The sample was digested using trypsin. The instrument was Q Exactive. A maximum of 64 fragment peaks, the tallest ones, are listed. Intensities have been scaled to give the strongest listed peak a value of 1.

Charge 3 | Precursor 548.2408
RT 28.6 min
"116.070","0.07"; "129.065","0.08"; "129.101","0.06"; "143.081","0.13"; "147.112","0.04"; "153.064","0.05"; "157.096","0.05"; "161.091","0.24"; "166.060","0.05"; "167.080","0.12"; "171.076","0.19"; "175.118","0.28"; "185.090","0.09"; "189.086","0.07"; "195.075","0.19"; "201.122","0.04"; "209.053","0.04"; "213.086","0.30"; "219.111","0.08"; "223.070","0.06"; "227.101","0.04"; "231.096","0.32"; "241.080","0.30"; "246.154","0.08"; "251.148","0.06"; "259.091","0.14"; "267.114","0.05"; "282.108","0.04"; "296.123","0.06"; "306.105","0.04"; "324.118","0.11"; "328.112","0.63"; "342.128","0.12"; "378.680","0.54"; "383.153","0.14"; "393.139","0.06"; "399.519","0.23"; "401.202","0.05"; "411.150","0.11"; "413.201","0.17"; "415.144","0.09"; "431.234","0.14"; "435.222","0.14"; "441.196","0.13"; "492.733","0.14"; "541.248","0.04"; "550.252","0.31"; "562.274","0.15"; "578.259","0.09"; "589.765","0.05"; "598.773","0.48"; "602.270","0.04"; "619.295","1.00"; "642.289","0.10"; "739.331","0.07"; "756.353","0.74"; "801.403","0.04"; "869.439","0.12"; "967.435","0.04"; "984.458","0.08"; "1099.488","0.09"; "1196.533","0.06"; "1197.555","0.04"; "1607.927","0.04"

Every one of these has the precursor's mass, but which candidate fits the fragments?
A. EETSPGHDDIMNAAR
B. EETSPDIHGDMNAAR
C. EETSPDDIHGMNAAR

EETSPDDIHGMNAAR, candidate C.

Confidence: 99%
Interpreted peaks:
- y1, 175.118
- y2, 246.154
- y4, 431.234
- y5, 562.274
- y6, 619.295
- y7, 756.353
- y7^2, 378.680
- y8, 869.439
- y8^2, 435.222
- y9, 984.458
- y9^2, 492.733
- y10, 1099.488
- y10^2, 550.252
- y11, 1196.533
- y11^2, 598.773
- y12^2, 642.289
- b2, 259.091
- y6-NH3, 602.270
- y7-NH3, 739.331
- y9-NH3, 967.435
- y10-H2O^2, 541.248
- y11-H2O^2, 589.765
- b2-H2O, 241.080
- b3-H2O, 342.128
- a2, 231.096
- int AA, 143.081
- int SP-CO, 157.096
- int TS-CO, 161.091
- int SP-H2O, 167.080
- int TS-H2O, 171.076
- int SP, 185.090
- int TS, 189.086
- int PD, 213.086
- int IH, 251.148
- int PDD, 328.112
- int SPDD, 415.144
- int PDDI, 441.196